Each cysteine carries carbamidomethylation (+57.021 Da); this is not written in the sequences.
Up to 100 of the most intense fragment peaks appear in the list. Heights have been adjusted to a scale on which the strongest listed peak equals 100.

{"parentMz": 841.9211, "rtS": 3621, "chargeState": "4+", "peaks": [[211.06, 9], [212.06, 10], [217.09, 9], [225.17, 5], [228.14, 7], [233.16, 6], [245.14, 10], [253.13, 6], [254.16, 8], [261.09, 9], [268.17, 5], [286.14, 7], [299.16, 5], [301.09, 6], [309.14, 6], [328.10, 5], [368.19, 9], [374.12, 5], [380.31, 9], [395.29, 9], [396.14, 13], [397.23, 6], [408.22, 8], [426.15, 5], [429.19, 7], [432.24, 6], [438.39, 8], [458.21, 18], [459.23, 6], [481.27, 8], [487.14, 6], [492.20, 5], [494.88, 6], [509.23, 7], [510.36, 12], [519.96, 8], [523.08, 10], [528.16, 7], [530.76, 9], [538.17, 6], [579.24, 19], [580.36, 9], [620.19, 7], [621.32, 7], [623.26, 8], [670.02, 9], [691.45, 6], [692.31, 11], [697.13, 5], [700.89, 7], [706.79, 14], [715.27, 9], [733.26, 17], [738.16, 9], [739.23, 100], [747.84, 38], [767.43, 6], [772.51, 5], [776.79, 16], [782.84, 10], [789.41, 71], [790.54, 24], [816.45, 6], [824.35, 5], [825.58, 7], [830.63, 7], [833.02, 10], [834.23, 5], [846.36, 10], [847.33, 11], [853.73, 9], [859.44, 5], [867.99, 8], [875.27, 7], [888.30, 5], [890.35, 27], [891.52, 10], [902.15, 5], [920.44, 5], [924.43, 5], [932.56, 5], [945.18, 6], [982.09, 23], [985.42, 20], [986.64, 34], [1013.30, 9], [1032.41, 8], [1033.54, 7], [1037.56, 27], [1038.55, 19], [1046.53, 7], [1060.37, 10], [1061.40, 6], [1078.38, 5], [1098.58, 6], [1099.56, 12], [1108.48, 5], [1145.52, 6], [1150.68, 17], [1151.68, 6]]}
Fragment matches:
mz,ion
245.14,y2-NH3
309.14,b3
395.29,y7++
408.22,b4
432.24,y4
523.08,b5
579.24,y5
580.36,y5 M+1
692.31,y6
739.23,b13++ or b20+++
776.79,b21+++
782.84,b14++
789.41,y7
790.54,y7 M+1
867.99,b16++
890.35,y8
891.52,y8 M+1
920.44,b8
924.43,b17++
982.09,b18++
986.64,y26+++
1013.30,y18++
1037.56,y9
1038.55,y9 M+1
1060.37,b10-H2O
1078.38,b10
1150.68,y10
1151.68,y10 M+1
Ranked matches:
1. PPNVDFYSASVYHSLGIDHDLFTPIFAVSR (prob. 99%)
Modifications: none
Mass error: -0.3 ppm
Species: Bacillus subtilis
Order not fixed by the main ion series: P1-N3, F6-S8, A9-S10, V11-Y12, H13-S14, L15-G16, H19-D20, A27-R30

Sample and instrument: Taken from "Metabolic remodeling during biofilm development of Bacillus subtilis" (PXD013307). The sample comes from Bacillus subtilis subsp. subtilis NCIB 3610 = ATCC 6051 = DSM 10. Sample details: strain: NCIB 3610; material: pellicle biofilm cells; time: 32 h. Protease for the digest: trypsin. The data were collected using HCD fragmentation. Fragment m/z values are accurate only to about 0.5.